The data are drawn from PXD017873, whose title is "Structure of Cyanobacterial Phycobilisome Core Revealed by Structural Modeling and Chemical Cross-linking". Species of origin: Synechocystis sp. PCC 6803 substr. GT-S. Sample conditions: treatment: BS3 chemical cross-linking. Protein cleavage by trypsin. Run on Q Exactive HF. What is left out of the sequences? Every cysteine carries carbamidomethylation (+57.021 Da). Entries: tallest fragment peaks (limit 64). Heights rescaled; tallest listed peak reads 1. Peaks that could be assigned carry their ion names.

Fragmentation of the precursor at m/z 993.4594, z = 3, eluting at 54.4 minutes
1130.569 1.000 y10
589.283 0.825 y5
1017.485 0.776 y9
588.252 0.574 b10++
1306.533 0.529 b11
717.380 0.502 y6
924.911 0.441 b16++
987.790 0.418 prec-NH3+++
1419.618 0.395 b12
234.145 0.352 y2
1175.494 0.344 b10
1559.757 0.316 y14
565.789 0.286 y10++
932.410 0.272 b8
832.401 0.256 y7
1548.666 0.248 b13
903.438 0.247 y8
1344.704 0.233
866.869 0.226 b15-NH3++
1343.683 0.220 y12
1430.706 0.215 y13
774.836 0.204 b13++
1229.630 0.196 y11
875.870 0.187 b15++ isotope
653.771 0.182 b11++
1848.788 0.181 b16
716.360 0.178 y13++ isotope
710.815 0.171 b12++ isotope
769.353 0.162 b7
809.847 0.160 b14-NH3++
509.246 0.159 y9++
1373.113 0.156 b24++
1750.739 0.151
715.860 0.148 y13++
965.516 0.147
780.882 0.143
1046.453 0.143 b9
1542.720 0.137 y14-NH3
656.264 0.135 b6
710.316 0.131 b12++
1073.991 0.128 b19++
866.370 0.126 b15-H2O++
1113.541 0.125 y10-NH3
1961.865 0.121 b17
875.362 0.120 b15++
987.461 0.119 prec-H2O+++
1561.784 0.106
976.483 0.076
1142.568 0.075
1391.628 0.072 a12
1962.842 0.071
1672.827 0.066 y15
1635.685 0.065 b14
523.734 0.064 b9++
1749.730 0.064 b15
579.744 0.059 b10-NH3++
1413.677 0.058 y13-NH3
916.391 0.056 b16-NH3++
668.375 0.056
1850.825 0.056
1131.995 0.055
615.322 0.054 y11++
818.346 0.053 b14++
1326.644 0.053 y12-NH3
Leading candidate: TREGN[-17.0265]DLYNEMIESNVINADKPEESK (prob. 65%)